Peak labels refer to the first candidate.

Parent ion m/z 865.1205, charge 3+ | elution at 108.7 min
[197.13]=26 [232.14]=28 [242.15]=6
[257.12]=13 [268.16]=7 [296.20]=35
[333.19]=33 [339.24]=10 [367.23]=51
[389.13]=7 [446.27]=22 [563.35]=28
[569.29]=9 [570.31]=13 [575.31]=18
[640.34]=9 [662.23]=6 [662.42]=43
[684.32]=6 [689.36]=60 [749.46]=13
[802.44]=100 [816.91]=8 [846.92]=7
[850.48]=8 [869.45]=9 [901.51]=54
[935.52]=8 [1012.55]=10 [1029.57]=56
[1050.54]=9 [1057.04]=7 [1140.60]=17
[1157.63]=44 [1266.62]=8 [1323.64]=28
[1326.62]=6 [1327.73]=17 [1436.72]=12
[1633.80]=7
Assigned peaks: 232.14 y2 +GR; 333.19 y3 +T; 446.27 y4 +L; 575.31 y5 +E; 689.36 y6 +N; 802.44 y7 +L; 901.51 y8 +V; 1029.57 y9 +Q; 1157.63 y10 +Q; 1327.73 y12 +GL; 197.13 b2 +PV; 296.20 b3 +V; 367.23 b4 +A; 563.35 b6 +PV; 662.42 b7 +V; 749.46 b8 +S; 935.52 b10 +GE; 1050.54 b11 +D; 1266.62 b13 +SE; 1323.64 b14 +G; 1436.72 b15 +L; 1012.55 y9-17; 1140.60 y10-17; 570.31 y10-18^2; 339.24 a4; 242.15 int LQ; 257.12 int QQ; 268.16 int VAP; 389.13 int SGED; 569.29 int PVVSGE
Sequence: PVVAPVVSGEDSEGLQQVLNELTGR
Reliability: secure
Competing matches: none found
Modified residues: none
Calculated monoisotopic mass: 2592.3395 Da
Precursor error: +0.1 ppm
Intensity explained: 91%
Bond coverage: 19 of 24
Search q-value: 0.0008
Protein's organism: Paracoccus denitrificans
Order not fixed by the main ion series: P1-V2, P5-V6, G9-E10, S12-E13, G24-R25

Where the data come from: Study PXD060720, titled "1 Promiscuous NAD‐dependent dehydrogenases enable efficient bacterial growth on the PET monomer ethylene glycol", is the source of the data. Organism of origin: Paracoccus denitrificans SD1. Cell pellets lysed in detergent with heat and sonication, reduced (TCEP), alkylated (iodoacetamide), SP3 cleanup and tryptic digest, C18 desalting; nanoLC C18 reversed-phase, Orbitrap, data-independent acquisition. The sample: material: cells. The sample was digested using trypsin. The peptide ions were fragmented by HCD; the mass spectrometer was Orbitrap Exploris 480.